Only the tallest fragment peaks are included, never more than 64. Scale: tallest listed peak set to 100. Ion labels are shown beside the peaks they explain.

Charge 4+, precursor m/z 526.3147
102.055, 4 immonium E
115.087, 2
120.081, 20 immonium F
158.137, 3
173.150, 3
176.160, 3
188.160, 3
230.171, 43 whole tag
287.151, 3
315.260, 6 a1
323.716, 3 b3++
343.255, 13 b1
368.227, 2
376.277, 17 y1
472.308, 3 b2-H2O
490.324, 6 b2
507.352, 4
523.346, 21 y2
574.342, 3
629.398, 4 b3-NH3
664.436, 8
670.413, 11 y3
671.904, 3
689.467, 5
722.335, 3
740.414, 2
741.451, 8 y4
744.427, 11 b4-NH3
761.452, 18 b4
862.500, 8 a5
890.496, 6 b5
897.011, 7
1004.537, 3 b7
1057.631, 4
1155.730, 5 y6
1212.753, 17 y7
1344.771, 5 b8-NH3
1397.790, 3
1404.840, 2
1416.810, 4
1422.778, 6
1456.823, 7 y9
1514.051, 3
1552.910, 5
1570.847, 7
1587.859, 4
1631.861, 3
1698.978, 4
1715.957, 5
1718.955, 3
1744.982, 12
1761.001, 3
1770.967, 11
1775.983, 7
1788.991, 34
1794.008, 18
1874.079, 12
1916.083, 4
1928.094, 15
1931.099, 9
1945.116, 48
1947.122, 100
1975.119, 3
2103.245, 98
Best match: (tmt)-IFRDEGGK(tmt)AFFK(tmt) [99%]
Mods: a TMT 6/10/11-plex tag on the N-terminus, a TMT 6/10/11-plex tag on K8 and a TMT 6/10/11-plex tag on K12
Formula: C91[13C]12H159N20[15N]3O23
Calculated mass: 2101.2293 Da
Intensity explained: 33%
Cleavages seen: 11 of 11
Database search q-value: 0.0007
Protein match: ADP/ATP translocase 3 (SLC25A6, P12236)
Residues: 261-272
Precursor neutral mass: 2101.230 Da

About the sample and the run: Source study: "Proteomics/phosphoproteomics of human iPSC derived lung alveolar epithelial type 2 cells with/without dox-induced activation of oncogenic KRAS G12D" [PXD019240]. Biological source: Homo sapiens. Conditions of this sample: strain: iPSC line with NKX2-1 GFP and SFTPC tdTomato reporters; material: iPSC-derived alveolar epithelial type 2 cells; genotype: doxycycline-inducible KRAS G12D in AAVS1; extract: whole proteome; tmt mix: doxycycline vs vehicle. Proteins were subjected to digestion with trypsin. Instrument used: Q Exactive HF-X. Processing: isotope clusters collapsed and converted to charge 1; other peaks left as measured.